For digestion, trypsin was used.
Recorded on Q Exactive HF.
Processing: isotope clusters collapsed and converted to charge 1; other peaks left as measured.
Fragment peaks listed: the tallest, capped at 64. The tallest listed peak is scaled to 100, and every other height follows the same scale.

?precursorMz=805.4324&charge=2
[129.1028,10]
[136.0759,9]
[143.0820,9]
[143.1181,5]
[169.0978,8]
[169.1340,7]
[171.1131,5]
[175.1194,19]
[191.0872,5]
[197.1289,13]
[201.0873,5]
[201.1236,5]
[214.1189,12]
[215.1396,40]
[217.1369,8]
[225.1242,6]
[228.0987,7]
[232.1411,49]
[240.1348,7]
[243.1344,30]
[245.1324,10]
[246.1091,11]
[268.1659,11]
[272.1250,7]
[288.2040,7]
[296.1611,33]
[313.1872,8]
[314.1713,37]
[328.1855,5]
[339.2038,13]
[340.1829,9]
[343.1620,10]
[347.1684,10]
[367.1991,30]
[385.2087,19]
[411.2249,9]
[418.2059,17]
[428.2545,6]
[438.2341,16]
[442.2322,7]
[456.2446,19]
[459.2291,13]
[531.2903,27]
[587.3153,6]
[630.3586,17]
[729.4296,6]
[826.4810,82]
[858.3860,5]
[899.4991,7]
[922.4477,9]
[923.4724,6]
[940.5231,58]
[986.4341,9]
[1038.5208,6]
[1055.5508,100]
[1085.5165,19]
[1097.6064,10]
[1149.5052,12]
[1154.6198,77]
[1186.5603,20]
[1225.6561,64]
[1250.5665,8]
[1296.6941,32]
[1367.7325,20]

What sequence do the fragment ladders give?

The neutral mass calculated from the precursor m/z 805.4324 and charge 2+ is 1608.850 Da.

y ions, from the C-terminus, starting at water plus a proton (19.018):
y1 175.1194: +156.1016 = R
y2 232.1411: +57.0217 = G
y3 347.1684: +115.0273 = D
y4 418.2059: +71.0375 = A
y5 531.2903: +113.0844 = L/I
y6 630.3586: +99.0683 = V
y7 729.4296: +99.0710 = V
y8 826.4810: +97.0514 = P
y9 940.5231: +114.0421 = N
y10 1055.5508: +115.0277 = D
y11 1154.6198: +99.0690 = V
y12 1225.6561: +71.0363 = A
y13 1296.6941: +71.0380 = A
y14 1367.7325: +71.0384 = A
From the last y ion up to MH+: 242.13 = a gap consistent with E + L/I, or K + N

b-ion series, N-terminus onward, starting at 1.007 (a proton):
b2 243.1344: +242.1271 = a gap consistent with E + L/I, or K + N
b3 314.1713: +71.0369 = A
b4 385.2087: +71.0374 = A
b5 456.2446: +71.0359 = A

Together the steps give {242.1271}AAAVDNPVVLADGR, with each open stretch written as its mass. Read L as L or I.

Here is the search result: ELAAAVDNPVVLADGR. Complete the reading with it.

The gap of 242.1271 is EL, calculated 242.127.
The whole peptide comes to 1608.847 Da, against 1608.850 measured.

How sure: 99%
Ion assignments: 143.0820 (internal AA), 143.1181 (internal AV-CO), 169.1340 (internal PV-CO), 171.1131 (internal AV), 175.1194 (y_1), 197.1289 (internal PV), 214.1189 (internal AAA), 215.1396 (a_2), 225.1242 (b_2-H2O), 232.1411 (y_2), 243.1344 (b_2), 296.1611 (b_3-H2O), 313.1872 (internal AAAV), 314.1713 (b_3), 347.1684 (y_3), 367.1991 (b_4-H2O), 385.2087 (b_4), 418.2059 (y_4), 428.2545 (a_5), 438.2341 (b_5-H2O), 456.2446 (b_5), 531.2903 (y_5), 630.3586 (y_6), 729.4296 (y_7), 826.4810 (y_8), 940.5231 (y_9), 1038.5208 (y_10-NH3), 1055.5508 (y_10), 1154.6198 (y_11), 1225.6561 (y_12), 1296.6941 (y_13), 1367.7325 (y_14)